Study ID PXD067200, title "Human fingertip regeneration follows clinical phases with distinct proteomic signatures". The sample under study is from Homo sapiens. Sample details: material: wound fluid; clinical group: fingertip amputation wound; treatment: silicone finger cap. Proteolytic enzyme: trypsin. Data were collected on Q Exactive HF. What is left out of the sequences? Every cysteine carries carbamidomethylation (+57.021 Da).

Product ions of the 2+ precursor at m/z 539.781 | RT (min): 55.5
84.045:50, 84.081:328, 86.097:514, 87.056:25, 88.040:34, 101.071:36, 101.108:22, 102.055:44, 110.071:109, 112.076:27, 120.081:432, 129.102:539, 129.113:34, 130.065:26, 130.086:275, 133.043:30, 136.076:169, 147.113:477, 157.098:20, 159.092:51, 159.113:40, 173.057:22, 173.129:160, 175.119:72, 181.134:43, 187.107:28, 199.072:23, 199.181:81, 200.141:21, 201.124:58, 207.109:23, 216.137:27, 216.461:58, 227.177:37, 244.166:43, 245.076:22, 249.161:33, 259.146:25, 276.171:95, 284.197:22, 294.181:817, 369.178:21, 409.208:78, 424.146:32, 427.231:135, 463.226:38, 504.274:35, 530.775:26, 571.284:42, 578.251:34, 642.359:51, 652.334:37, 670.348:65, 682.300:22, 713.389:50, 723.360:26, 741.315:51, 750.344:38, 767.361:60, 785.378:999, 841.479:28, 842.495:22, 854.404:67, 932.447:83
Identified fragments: [(84.081, "immonium K-NH3"), (86.097, "immonium L/I"), (88.040, "immonium D"), (101.108, "immonium K"), (120.081, "immonium F"), (129.102, "y1-H2O"), (129.113, "immonium R"), (130.086, "y1-NH3"), (147.113, "y1"), (159.113, "int. SV-CO"), (173.057, "int. DG"), (187.107, "int. SV"), (276.171, "y2-H2O"), (294.181, "y2"), (409.208, "y3"), (427.231, "b3"), (530.775, "precursor-H2O++"), (571.284, "b5"), (642.359, "a6"), (652.334, "y6"), (670.348, "b6"), (767.361, "y7"), (785.378, "b7"), (932.447, "b8")]
Assignment: [Acetyl]-RLDGSVDFK (confidence 0.75)